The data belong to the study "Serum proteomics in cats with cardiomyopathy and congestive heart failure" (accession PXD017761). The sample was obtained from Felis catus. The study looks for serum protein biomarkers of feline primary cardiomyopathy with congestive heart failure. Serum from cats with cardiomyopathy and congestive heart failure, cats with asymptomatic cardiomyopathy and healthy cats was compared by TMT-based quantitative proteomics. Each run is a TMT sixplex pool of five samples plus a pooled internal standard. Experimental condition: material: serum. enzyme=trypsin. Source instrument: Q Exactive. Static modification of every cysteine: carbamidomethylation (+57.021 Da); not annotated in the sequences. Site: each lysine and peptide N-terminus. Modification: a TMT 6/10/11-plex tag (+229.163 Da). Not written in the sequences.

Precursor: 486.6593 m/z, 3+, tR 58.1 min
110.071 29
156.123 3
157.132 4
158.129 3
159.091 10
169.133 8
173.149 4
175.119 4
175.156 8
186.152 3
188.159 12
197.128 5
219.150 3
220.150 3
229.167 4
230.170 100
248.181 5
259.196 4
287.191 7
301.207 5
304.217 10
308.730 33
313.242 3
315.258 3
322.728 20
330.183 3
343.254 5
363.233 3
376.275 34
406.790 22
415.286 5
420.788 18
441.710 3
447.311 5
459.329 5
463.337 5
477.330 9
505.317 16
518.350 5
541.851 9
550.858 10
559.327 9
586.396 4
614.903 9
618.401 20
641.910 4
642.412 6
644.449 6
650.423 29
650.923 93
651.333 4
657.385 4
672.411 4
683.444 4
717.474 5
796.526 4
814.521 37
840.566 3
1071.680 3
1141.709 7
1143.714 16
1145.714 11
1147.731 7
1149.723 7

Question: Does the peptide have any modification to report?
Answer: Nope.

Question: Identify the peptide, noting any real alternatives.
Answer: GKPVLEK
Match confidence: very strong
Alternatives: n/a

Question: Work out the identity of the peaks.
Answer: 376.275: y1 | 505.317: y2 | 618.401: y3 | 717.474: y4 | 814.521: y5 | 586.396: y6 2+ | 287.191: b1 | 644.449: b2 | 322.728: b2 2+ | 840.566: b4 | 420.788: b4 2+ | 477.330: b5 2+ | 541.851: b6 2+ | 259.196: a1 | 230.170: cleaved tag